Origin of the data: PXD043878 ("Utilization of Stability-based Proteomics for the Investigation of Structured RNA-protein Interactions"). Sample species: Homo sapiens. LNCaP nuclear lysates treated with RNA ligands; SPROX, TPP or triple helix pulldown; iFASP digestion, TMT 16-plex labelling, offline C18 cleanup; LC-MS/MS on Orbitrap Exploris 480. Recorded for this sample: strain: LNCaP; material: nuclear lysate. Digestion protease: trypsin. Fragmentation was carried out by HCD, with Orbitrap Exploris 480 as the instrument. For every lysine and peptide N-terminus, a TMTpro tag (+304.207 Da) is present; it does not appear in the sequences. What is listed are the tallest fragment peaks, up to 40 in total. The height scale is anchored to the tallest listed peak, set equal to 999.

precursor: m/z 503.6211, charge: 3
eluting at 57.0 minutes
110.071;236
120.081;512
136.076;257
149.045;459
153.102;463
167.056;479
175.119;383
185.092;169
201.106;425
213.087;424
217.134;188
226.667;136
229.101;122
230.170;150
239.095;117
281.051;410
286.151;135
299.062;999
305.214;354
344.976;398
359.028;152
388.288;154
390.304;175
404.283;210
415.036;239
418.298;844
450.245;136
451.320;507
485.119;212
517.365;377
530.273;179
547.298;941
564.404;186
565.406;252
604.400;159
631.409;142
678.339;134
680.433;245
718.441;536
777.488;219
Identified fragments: 120.081: F immonium; 175.119: y1; 286.151: y2-NH3; 305.214: intact tag; 390.304: a1; 418.298: b1; 450.245: y3; 517.365: b2; 530.273: y4-NH3; 547.298: y4; 604.400: b3; 678.339: y5; 718.441: b4
Peptide call: LVSNLMPFQR
Assignment confidence: 99%
Calculated mass: 1507.8506 Da
Cleavages seen: 8 of 9
Species: Homo sapiens
Neutral mass: 1507.841 Da